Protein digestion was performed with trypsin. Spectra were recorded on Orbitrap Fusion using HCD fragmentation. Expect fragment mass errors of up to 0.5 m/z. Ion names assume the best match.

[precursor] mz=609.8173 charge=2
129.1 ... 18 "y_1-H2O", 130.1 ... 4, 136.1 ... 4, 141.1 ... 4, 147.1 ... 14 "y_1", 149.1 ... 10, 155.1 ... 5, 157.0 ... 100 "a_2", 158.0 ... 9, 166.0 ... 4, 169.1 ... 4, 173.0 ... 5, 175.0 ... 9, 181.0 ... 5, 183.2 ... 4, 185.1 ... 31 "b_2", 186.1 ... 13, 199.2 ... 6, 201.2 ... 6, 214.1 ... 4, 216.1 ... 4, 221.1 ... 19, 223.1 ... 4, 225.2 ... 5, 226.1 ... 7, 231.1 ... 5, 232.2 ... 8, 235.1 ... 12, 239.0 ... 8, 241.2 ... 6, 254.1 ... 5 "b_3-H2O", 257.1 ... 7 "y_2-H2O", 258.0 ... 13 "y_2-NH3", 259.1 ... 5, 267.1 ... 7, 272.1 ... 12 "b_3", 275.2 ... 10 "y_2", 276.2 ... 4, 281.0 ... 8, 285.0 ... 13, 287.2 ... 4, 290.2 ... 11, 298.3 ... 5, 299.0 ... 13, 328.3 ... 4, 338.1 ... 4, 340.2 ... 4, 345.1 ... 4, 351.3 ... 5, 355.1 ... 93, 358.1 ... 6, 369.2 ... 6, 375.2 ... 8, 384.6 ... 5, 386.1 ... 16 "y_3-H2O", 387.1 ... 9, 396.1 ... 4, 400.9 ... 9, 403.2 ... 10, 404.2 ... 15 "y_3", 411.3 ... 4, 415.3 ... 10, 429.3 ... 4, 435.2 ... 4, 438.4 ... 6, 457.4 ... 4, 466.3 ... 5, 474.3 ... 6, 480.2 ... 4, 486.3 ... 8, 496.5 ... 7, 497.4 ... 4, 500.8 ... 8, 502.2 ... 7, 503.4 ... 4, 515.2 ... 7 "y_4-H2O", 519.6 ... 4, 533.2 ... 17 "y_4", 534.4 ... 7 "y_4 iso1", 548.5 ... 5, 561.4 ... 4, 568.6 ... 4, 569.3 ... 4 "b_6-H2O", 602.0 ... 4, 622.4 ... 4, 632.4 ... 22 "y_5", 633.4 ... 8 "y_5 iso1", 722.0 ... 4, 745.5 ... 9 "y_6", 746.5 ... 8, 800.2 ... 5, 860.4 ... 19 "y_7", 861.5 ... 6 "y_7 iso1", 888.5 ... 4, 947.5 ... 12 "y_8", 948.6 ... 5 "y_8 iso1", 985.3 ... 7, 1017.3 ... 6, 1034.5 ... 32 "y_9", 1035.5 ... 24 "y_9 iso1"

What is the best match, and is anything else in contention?
ALSSDIVEEQK (prob. 0.99)

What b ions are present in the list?
b2 and b3.

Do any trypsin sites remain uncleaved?
It has none.

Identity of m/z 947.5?
m/z 947.5 = y_8; the last 8 residues (SDIVEEQK), charge 1+.